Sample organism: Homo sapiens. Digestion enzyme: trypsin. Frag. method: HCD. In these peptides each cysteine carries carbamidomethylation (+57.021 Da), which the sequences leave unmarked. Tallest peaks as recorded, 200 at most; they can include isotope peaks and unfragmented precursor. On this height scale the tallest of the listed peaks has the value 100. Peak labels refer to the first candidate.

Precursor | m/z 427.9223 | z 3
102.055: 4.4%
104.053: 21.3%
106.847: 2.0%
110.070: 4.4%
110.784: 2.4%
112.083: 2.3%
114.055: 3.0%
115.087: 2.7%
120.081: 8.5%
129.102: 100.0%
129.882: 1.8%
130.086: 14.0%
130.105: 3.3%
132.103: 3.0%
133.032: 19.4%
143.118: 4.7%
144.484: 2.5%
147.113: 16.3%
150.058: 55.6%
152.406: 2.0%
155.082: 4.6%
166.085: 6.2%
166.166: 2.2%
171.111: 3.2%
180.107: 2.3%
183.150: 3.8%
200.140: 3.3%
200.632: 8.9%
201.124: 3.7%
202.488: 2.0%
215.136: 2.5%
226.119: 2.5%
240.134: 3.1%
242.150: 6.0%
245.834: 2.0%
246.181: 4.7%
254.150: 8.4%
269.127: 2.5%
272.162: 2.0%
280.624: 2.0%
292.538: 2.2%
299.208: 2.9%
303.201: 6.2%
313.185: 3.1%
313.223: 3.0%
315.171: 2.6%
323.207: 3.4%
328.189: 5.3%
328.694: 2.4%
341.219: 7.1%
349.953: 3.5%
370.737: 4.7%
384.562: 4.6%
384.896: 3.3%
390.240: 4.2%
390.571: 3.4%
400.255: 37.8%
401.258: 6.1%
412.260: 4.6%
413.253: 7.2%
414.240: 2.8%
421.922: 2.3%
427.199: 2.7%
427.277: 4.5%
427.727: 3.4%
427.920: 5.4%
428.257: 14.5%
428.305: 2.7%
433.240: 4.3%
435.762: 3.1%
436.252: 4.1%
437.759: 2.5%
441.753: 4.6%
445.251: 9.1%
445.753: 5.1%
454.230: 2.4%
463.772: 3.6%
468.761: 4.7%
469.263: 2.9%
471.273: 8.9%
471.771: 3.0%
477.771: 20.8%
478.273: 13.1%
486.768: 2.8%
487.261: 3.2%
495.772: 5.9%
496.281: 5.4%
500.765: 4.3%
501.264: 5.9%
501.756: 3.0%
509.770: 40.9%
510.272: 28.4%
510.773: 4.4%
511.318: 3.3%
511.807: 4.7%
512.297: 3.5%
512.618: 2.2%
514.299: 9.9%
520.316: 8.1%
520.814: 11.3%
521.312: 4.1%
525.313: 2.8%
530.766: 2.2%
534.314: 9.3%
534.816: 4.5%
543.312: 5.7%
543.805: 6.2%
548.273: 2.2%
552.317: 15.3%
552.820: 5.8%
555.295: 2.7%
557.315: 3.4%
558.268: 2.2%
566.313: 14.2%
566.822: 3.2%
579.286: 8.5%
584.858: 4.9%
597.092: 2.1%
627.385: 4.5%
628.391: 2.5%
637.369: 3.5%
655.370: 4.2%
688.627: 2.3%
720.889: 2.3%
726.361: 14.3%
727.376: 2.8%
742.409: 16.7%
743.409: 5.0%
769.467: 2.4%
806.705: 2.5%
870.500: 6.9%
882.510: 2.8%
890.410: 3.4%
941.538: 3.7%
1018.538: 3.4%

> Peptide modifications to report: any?
Yes, as follows: acetylation on the N-terminus.

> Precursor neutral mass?
1280.745 Da, where the mass equals 3 times (m/z − 1.00728).

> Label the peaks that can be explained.
147.113 (y1); 246.181 (y2); 303.201 (y3); 400.255 (y4); 200.632 (y4++); 514.299 (y5); 627.385 (y6); 742.409 (y7); 870.500 (y8); 435.762 (y8++); 941.538 (y9); 471.273 (y9++); 520.814 (y10++); 584.858 (y11++); 390.240 (y11+++); 114.055 (b1); 242.150 (b2); 341.219 (b3); 171.111 (b3++); 412.260 (b4); 655.370 (b6); 328.189 (b6++); 882.510 (b8); 441.753 (b8++); 129.102 (y1-H2O); 130.086 (y1-NH3); 511.807 (y10-H2O++); 512.297 (y10-NH3++); 323.207 (b3-H2O); 637.369 (b6-H2O); 433.240 (b8-NH3++); 313.223 (a3); 421.922 (p-H2O+++); 427.920 (p+++); 254.150 (internal PGV); 269.127 (internal NPG); 299.208 (internal KVA); 130.105 (y1-H2O isotope); 390.571 (y11+++ isotope); 401.258 (y4 isotope); 471.771 (y9++ isotope); 521.312 (y10++ isotope); 628.391 (y6 isotope); 743.409 (y7 isotope)

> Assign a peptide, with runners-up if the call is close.
(ac)-AKVAKDLNPGVK
Reliability: 99%